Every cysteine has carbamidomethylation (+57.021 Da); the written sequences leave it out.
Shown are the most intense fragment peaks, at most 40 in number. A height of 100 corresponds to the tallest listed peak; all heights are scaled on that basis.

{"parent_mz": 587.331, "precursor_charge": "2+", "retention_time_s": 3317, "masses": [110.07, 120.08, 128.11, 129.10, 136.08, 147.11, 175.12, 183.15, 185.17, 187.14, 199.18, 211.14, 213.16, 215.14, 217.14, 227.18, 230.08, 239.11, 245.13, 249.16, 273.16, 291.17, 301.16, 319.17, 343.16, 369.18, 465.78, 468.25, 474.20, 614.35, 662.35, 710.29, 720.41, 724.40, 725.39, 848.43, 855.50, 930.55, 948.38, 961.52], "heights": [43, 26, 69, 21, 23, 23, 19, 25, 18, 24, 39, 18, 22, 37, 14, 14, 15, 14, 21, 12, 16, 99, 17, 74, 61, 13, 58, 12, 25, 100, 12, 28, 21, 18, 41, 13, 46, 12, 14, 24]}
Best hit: (+42.01)-LYIQPGDVVK
Confidence in the match: 25%
Other candidates: nothing close
Neutral mass: 1172.647 Da
Fragment matches:
ion	m/z
y1	147.11
y6	614.35
y8	855.50
b2	319.17
y1-18	129.10
y7-18	724.40
y7-17	725.39
b2-18	301.16
a1	128.11
a2	291.17
PGDV internal	369.18
PGDVV internal	468.25
immonium Y	136.08

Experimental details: The sample derives from Cohnella sp. The sample: strain: 56 VKM B-36720; genome: JAZDQE000000000; material: culture supernatant (secretome); extract: in-gel tryptic digest. Digestion was done with trypsin. Run on Q Exactive HF, fragmented with HCD.